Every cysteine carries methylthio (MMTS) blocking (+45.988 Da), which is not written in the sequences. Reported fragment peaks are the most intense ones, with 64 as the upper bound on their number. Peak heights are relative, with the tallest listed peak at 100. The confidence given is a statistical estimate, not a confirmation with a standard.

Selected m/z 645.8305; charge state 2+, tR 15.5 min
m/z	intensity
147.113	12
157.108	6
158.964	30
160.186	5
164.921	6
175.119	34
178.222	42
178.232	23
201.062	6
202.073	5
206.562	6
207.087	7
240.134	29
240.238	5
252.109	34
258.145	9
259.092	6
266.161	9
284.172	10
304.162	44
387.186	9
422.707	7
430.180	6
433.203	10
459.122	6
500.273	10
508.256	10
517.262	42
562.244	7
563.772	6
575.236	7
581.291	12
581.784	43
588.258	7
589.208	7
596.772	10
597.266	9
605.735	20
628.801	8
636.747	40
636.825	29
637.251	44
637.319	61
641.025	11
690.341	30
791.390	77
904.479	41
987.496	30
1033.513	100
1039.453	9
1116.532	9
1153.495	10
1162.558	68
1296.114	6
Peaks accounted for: 157.108 -> y1-H2O | 175.119 -> y1 | 240.134 -> b2-H2O | 258.145 -> b2 | 259.092 -> internal EE | 304.162 -> y2 | 387.186 -> b3 | 433.203 -> y3 | 500.273 -> b4 | 508.256 -> y8-H2O++ | 517.262 -> y8++ | 562.244 -> y4 | 581.784 -> y9++ | 636.825 -> parent-H2O++ | 637.319 -> parent-NH3++ | 690.341 -> y5 | 791.390 -> y6 | 904.479 -> y7 | 987.496 -> b8 | 1033.513 -> y8 | 1116.532 -> b9 | 1162.558 -> y9
Best candidate: KEELTKEEER (99%)
Calculated monoisotopic mass: 1289.6463 Da | Precursor mass error: +0.1 ppm | Matched intensity: 62% | Source protein: RNA-binding protein 26 (Rbm26, Q6NZN0) | Precursor neutral mass: 1289.646 Da | Order taken from the database: none

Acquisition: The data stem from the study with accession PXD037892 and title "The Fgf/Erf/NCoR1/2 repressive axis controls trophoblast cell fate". Taxon: Mus musculus. Sample details: strain: TSGFP trophoblast stem cell line; material: trophoblast stem cells; genotype: Tbl1x-3xFlag overexpression; treatment: PD0325901; dose: 3 µM; extract: anti-FLAG co-immunoprecipitation of nuclear extract, on-bead digest; method: Orbitrap Fusion Lumos. The peptides come from proteins digested with trypsin. These are HCD spectra.